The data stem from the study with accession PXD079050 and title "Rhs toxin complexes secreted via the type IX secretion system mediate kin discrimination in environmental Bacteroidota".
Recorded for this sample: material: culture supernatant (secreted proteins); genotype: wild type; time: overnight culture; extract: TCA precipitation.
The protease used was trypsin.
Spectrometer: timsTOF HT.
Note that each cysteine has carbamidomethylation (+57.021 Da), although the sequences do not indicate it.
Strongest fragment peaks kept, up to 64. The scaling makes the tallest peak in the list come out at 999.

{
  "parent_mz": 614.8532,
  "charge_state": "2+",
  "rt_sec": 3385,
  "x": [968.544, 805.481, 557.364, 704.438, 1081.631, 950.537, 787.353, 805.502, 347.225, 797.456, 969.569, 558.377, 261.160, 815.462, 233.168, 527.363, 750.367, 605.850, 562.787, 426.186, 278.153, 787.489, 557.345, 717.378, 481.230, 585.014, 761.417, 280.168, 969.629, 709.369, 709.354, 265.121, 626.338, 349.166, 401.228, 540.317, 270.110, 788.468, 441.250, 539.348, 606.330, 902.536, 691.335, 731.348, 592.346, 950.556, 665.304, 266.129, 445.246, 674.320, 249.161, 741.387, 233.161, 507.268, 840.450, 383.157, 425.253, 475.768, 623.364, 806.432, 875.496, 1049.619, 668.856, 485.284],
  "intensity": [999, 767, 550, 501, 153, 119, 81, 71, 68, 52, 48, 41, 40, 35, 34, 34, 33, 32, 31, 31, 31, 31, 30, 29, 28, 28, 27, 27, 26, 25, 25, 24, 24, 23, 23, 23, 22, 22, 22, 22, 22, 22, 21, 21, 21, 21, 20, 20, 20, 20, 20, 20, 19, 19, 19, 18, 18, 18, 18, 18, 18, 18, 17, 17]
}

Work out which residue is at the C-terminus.
K (lysine).

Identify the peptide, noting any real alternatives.
FLYTFPLSLK (99%)

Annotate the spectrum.
y8 968.54, y7 805.48, y5 557.36, y6 704.44, y9 1081.63, y8-H2O 950.54, y3 347.23, b2 261.16, a2 233.17, parent-H2O 2+ 605.85, y5-H2O 539.35, FPLS internal 445.25, y8-H2O 2+ 475.77

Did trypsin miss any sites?
None were missed.

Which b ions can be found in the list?
b2.